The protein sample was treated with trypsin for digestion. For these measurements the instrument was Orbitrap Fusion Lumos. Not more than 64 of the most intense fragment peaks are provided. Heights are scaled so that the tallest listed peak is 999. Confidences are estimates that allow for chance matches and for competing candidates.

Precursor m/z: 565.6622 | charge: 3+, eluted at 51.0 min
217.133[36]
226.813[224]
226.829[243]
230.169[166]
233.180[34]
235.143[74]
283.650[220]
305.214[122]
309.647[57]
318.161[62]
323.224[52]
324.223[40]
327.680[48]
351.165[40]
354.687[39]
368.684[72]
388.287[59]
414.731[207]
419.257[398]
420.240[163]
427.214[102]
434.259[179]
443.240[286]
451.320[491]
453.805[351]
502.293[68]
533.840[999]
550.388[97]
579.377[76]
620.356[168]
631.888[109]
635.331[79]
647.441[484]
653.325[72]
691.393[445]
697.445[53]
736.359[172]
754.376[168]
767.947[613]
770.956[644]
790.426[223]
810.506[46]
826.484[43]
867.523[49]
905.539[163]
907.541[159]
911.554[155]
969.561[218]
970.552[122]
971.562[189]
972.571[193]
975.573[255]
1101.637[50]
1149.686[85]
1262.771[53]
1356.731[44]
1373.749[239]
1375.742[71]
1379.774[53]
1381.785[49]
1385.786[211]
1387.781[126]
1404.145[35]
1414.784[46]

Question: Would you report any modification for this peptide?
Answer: Yes, report a TMTpro tag on the N-terminus and a TMTpro tag on K10.

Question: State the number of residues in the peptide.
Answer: Its length is 10 residues.

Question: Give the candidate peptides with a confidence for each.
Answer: (tmtpro)-DSLAHGYPVK(tmtpro)
Probability: 99%

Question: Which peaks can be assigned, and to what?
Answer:
| m/z | ion |
|---|---|
| 451.320 | y1 |
| 550.388 | y2 |
| 647.441 | y3 |
| 324.223 | y3++ |
| 810.506 | y4 |
| 867.523 | y5 |
| 420.240 | b1 |
| 620.356 | b3 |
| 691.393 | b4 |
| 414.731 | b5++ |
| 443.240 | b6++ |
| 305.214 | whole tag |

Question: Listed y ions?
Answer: y1, y2, y3, y4 and y5.

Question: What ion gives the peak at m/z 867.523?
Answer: It is y5 at m/z 867.523: the last 5 residues (GYPVK), charge 1+.

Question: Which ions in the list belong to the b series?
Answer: b1, b3, b4, b5 and b6.